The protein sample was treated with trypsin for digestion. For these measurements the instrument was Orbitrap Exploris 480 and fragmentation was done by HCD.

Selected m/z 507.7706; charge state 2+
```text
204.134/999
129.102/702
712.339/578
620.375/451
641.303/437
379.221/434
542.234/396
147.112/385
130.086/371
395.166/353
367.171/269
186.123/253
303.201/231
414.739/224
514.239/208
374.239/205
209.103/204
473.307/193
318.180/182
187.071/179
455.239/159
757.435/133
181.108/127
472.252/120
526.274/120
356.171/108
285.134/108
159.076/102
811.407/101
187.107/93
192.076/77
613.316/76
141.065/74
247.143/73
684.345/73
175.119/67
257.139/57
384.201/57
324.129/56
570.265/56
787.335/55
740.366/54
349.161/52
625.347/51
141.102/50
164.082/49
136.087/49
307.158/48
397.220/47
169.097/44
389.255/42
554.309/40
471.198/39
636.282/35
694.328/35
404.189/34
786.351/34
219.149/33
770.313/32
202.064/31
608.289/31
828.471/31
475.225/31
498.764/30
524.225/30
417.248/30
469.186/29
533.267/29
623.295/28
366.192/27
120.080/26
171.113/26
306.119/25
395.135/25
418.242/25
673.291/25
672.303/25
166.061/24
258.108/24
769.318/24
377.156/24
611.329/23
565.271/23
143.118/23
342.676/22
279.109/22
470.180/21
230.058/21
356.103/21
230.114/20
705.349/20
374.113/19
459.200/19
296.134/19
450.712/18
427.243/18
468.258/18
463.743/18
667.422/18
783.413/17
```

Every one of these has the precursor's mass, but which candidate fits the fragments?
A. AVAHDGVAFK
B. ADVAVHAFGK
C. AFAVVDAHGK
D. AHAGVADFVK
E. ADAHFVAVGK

Candidate E.

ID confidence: 0.99
Assignments: 204.134 (y(2)); 129.102 (y(1)-H2O); 712.339 (b(7)); 620.375 (y(6)); 641.303 (b(6)); 379.221 (y(7)^2); 542.234 (b(5)); 147.112 (y(1)); 130.086 (y(1)-NH3); 395.166 (b(4)); 367.171 (a(4)); 186.123 (y(2)-H2O); 303.201 (y(3)); 414.739 (y(8)^2); 514.239 (a(5)); 374.239 (y(4)); 209.103 (internal AH); 473.307 (y(5)); 318.180 (internal FVA); 187.071 (b(2)); 455.239 (internal AHFV); 757.435 (y(7)); 181.108 (internal AH-CO); 472.252 (y(9)^2); 356.171 (internal AHF); 285.134 (internal HF); 159.076 (a(2)); 811.407 (b(8)); 187.107 (y(2)-NH3); 247.143 (internal FV); 684.345 (a(7)); 257.139 (internal HF-CO); 384.201 (internal HFV); 324.129 (internal DAH); 471.198 (internal DAHF); 694.328 (b(7)-H2O); 219.149 (internal FV-CO); 828.471 (y(8)); 498.764 (prec-H2O^2); 524.225 (b(5)-H2O); 417.248 (internal FVAV); 623.295 (b(6)-H2O); 120.080 (imm. F); 171.113 (internal VA); 258.108 (b(3)); 377.156 (b(4)-H2O); 143.118 (internal VA-CO); 230.114 (a(3)); 463.743 (y(9)-NH3^2); 783.413 (a(8))